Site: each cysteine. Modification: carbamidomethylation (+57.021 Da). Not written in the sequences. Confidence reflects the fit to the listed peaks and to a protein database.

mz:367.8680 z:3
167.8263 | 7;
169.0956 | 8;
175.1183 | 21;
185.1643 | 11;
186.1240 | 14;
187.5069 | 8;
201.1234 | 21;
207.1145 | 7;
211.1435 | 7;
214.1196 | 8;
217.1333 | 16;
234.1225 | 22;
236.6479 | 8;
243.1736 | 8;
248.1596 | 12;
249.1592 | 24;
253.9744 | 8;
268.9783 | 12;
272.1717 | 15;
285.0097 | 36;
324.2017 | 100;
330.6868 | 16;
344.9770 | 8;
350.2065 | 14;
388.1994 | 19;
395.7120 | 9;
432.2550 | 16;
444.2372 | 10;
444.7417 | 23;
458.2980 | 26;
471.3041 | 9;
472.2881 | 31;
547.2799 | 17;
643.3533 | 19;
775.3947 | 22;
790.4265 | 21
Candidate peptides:
1. NVLDIDKER - high
Elemental formula: C46H80N14O17
Precursor error: -0.4 ppm
Matched intensity: 25%
Bond coverage: 6 of 8
Residues whose order the peaks leave open: N1-V2, K7-E8
Ion assignments:
175.1183 y1
432.2550 y3
547.2799 y4
330.6868 y5++
775.3947 y6
388.1994 y6++
444.7417 y7++
214.1196 b2
186.1240 a2

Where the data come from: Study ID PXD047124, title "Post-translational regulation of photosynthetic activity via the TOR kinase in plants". The sample derives from Nicotiana benthamiana. Sample conditions: material: leaf; treatment: biotin labelling; extract: streptavidin enrichment of biotinylated proteins. The digest was prepared with trypsin. The measurements used Q Exactive as the mass spectrometer and HCD for fragmentation.